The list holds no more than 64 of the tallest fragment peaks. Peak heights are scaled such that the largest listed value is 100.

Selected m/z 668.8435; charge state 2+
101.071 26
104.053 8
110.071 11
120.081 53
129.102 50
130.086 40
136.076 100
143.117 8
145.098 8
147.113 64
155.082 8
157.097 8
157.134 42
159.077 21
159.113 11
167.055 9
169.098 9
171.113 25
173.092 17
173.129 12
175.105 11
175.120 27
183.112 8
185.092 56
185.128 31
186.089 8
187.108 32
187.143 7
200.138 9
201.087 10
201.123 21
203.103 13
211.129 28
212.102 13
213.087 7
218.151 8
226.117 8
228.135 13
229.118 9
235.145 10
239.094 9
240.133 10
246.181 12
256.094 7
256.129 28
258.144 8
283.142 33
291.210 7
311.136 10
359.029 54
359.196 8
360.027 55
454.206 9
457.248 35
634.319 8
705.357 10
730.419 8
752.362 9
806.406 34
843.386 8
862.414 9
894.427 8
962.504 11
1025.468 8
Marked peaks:
147.113  y1 +K
246.181  y2 +V
634.319  y6
705.357  y7 +A
806.406  y8 +T
962.504  y10 +GV
203.103  b2 +TT
129.102  y1-H2O
130.086  y1-NH3
185.092  b2-H2O
256.129  b3-H2O
175.105  a2
240.133  internal TGV-H2O
258.144  internal TGV
359.196  internal TGVT
104.053  immonium M
Top candidate: TTATGVTAADAMVK (0.99)
Modifications: none
Formula: C55H97N15O21S
Monoisotopic mass: 1335.6704 Da
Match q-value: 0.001
Order not fixed by the main ion series: A3-T4, G5-V6, A9-M12

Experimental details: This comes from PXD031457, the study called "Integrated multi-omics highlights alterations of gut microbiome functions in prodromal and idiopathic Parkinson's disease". Recorded for this sample: organism: human gut metagenome; material: feces. Proteins were cut into peptides with trypsin. Run on Q Exactive HF.